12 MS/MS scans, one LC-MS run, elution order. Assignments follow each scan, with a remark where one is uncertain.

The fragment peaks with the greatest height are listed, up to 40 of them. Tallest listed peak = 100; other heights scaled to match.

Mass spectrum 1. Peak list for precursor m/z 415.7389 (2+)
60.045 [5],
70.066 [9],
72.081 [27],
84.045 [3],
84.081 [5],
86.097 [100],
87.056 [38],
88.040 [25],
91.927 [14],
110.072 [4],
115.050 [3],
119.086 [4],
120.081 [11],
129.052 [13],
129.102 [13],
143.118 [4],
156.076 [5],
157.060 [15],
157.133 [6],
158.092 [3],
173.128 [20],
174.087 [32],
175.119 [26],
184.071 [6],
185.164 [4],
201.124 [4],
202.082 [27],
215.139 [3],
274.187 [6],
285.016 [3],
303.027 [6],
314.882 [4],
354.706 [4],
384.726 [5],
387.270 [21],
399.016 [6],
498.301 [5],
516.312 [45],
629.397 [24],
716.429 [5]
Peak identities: 175.119 [y1 +R], 274.187 [y2 +V], 387.270 [y3 +L], 516.312 [y4 +E], 629.397 [y5 +L], 716.429 [y6 +S], 202.082 [b2 +NS], 158.092 [y1-NH3], 498.301 [y4-H2O], 184.071 [b2-H2O], 87.056 [a1], 174.087 [a2], 173.128 [internal SL-CO], 201.124 [internal SL], 60.045 [immonium S], 72.081 [immonium V], 84.045 [immonium E-H2O], 86.097 [immonium L/I]
Peptide: NSLELVR
Reliability: confident, 98%
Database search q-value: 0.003

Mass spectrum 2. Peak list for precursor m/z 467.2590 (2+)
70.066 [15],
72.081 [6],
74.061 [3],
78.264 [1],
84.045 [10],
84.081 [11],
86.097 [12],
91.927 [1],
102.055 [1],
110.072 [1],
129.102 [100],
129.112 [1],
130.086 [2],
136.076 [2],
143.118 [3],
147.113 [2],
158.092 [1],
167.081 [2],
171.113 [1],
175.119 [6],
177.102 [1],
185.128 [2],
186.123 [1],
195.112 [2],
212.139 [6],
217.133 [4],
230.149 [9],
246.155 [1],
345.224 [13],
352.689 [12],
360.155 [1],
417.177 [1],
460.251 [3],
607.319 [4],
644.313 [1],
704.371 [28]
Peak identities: 175.119 [y1 +R], 345.224 [y3 +GI], 460.251 [y4 +D], 607.319 [y5 +F], 704.371 [y6 +P], 352.689 [y6++], 230.149 [b2 +TK], 158.092 [y1-NH3], 212.139 [b2-H2O], 74.061 [a1], 143.118 [internal GI-CO], 171.113 [internal GI], 360.155 [internal PFD], 417.177 [internal PFDG], 70.066 [immonium P], 84.081 [immonium K-NH3], 86.097 [immonium L/I], 129.112 [immonium R]
Peptide: TKPFDGIR
Reliability: fairly confident, 90%
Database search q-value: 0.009

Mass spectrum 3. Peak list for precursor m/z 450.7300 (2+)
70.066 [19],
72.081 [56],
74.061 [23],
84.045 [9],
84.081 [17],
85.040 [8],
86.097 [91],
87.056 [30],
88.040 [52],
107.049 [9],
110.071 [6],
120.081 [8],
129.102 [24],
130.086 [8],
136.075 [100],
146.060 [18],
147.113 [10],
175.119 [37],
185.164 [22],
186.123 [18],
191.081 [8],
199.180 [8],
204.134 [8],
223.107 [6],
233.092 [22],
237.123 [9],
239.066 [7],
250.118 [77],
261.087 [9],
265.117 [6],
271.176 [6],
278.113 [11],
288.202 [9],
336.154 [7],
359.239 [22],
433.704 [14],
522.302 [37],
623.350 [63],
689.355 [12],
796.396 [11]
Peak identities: 175.119 [y1 +R], 288.202 [y2 +I], 359.239 [y3 +A], 522.302 [y4 +Y], 623.350 [y5 +T], 278.113 [b2 +NY], 271.176 [y2-NH3], 261.087 [b2-NH3], 87.056 [a1], 250.118 [a2], 237.123 [internal YT-CO], 265.117 [internal YT], 336.154 [internal TYA], 74.061 [immonium T], 86.097 [immonium L/I], 136.075 [immonium Y]
Peptide: NYTYAIR
Reliability: leaning, 65%

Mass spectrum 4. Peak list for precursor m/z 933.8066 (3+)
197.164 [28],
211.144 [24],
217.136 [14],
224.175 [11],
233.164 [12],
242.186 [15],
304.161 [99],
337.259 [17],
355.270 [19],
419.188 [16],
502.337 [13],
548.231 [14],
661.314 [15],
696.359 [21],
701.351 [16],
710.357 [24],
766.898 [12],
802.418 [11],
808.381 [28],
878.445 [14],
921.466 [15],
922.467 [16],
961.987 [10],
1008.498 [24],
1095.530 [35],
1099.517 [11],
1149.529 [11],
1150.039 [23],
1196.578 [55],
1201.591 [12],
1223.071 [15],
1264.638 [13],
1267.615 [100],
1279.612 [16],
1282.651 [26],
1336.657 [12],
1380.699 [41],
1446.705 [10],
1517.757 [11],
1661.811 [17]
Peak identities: 304.161 [y2 +ER], 419.188 [y3 +D], 548.231 [y4 +E], 661.314 [y5 +I], 808.381 [y6 +F], 921.466 [y7 +L], 1008.498 [y8 +S], 1095.530 [y9 +S], 1196.578 [y10 +T], 1267.615 [y11 +A], 1380.699 [y12 +L], 1517.757 [y13 +H], 1661.811 [y15 +GS], 1149.529 [y20++], 1223.071 [y21++ +F], 1279.612 [y22++ +L], 242.186 [b2 +KL], 355.270 [b3 +L], 502.337 [b4 +F], 878.445 [b7 +TC[Carbamidomethyl]D], 1282.651 [b11], 710.357 [b12++ +H], 766.898 [b13++ +L], 802.418 [b14++ +A], 224.175 [b2-H2O], 337.259 [b3-H2O], 1264.638 [b11-H2O], 701.351 [b12-H2O++], 922.467 [y7 iso1], 1150.039 [y20++ iso1]
Peptide: KLLFTC[Carbamidomethyl]DFLGSHLATSSLFIEDER
Reliability: confident, 99%
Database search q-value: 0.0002

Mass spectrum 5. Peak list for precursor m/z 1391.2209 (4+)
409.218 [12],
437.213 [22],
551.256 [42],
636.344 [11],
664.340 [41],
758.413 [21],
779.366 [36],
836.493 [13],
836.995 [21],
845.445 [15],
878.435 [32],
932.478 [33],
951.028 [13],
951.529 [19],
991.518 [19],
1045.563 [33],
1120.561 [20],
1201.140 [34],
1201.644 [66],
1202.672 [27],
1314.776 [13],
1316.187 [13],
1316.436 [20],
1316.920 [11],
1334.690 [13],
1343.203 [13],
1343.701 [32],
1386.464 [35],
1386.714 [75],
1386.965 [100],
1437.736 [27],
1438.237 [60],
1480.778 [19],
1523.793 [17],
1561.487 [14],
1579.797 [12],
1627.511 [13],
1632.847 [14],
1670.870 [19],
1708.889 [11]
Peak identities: no ion series assigned
Peptide: no reliable match

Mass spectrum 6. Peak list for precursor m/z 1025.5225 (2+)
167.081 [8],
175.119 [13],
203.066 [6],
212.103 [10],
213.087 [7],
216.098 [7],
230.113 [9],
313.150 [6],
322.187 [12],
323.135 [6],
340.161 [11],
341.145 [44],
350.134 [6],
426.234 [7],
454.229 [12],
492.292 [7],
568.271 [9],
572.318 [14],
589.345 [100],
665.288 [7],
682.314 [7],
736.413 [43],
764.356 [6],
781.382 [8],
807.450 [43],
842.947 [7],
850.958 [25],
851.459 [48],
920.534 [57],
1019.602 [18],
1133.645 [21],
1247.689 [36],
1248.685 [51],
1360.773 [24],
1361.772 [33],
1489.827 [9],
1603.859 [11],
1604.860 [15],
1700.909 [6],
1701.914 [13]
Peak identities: no ion series assigned
Peptide: unassigned

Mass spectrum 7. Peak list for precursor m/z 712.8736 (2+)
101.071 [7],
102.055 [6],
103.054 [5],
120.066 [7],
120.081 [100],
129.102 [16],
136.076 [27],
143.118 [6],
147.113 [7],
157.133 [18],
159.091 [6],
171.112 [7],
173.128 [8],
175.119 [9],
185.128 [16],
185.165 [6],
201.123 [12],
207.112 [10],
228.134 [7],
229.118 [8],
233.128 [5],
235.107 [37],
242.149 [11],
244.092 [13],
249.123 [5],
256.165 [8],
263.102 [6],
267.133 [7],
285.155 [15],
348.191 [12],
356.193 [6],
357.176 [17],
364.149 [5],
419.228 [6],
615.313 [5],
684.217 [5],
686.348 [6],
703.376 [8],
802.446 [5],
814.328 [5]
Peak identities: 120.066 [y1 +T], 267.133 [y2 +F], 235.107 [b2 +YA], 348.191 [b3 +L], 419.228 [b4 +A], 703.376 [b7 +VNA], 802.446 [b8 +V], 102.055 [y1-H2O], 249.123 [y2-H2O], 364.149 [y3-H2O], 615.313 [b6-NH3], 686.348 [b7-NH3], 207.112 [a2], 143.118 [internal AV-CO], 157.133 [internal AL-CO], 171.112 [internal AV], 185.128 [internal AL], 242.149 [internal LQ], 244.092 [internal QD], 256.165 [internal ALA], 263.102 [internal DF], 285.155 [internal AVN], 356.193 [internal AVNA], 357.176 [internal LQD], 101.071 [immonium Q], 120.081 [immonium F], 136.076 [immonium Y]
Peptide: YALAVNAVLQDFT
Reliability: fairly confident, 95%
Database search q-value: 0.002

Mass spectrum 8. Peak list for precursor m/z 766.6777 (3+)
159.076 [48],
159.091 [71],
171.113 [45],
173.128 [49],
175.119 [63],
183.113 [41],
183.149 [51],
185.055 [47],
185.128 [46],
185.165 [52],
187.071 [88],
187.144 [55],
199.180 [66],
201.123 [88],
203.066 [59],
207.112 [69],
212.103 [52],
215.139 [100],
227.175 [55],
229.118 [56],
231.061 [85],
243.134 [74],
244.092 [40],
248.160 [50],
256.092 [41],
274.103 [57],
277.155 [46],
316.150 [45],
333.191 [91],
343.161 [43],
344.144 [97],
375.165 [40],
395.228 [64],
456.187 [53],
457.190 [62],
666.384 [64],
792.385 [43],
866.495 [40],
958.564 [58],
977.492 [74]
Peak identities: no ion series assigned
Peptide: no reliable match

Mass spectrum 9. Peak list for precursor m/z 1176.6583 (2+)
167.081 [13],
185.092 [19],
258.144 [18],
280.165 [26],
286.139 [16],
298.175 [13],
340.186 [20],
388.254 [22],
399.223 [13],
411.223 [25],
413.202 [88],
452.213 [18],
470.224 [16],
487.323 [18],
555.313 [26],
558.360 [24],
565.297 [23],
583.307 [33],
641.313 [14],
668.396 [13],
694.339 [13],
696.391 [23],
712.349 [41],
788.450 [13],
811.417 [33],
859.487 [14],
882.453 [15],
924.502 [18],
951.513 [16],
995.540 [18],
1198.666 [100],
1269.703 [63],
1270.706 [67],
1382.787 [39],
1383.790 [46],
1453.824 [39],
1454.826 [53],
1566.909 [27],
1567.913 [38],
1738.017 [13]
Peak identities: no ion series assigned
Peptide: not identified

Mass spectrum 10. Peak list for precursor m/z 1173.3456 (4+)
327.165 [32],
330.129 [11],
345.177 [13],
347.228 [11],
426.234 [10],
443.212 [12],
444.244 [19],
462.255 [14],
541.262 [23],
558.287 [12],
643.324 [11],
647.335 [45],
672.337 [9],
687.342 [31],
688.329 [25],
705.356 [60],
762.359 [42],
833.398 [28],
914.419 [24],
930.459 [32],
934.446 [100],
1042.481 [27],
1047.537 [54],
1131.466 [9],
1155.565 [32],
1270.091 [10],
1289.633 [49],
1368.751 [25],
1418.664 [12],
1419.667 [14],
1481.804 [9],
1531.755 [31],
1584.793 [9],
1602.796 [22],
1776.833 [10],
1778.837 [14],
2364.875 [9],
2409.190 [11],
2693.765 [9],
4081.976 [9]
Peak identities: no ion series assigned
Peptide: no confident match

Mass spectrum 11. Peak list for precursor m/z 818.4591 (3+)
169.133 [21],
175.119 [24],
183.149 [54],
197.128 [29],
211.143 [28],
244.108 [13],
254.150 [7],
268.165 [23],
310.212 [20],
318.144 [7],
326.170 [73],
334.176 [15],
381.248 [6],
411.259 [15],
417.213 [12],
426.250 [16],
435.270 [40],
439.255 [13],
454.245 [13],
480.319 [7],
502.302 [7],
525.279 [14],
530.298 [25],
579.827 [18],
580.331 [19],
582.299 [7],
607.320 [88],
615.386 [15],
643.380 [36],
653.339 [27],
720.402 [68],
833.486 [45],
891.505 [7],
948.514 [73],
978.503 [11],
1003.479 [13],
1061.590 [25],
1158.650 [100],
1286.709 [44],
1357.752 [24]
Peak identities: no ion series assigned
Peptide: unknown

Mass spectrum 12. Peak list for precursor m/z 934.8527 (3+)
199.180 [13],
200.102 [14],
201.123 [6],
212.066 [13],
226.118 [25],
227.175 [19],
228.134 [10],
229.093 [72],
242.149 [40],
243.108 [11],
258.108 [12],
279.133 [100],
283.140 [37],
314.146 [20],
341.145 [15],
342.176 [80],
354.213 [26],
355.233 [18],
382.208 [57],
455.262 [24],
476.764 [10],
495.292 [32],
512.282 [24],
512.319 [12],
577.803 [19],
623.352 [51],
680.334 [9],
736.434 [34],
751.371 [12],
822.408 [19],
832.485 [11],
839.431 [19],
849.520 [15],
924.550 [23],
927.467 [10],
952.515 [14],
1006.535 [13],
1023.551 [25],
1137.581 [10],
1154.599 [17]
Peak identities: 924.550 [y9], 229.093 [b2 +NN], 342.176 [b3 +I], 455.262 [b4 +L], 839.431 [b8], 952.515 [b9 +I], 1023.551 [b10 +A], 1154.599 [b11 +M], 212.066 [b2-NH3], 680.334 [b6-NH3], 751.371 [b7-NH3], 822.408 [b8-NH3], 1006.535 [b10-NH3], 1137.581 [b11-NH3], 283.140 [internal PQG], 314.146 [internal NQA], 355.233 [internal LQL], 382.208 [internal VPQG], 495.292 [internal PQGVL], 623.352 [internal PQGVLQ]
Peptide: NNILNQAAIAMLAQANQVPQGVLQLLG
Reliability: fairly confident, 90%
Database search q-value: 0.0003

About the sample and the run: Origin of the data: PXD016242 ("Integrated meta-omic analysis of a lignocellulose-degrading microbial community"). Recorded for this sample: organism: SEM1b microbial consortium (Ruminiclostridium thermocellum, Coprothermobacter proteolyticus, Methanothermobacter thermautotrophicus and others); material: cells from culture; medium: spruce cellulose medium; time: 18 h. Digest: trypsin. Peptides were fragmented with HCD and the spectra were recorded on Q Exactive.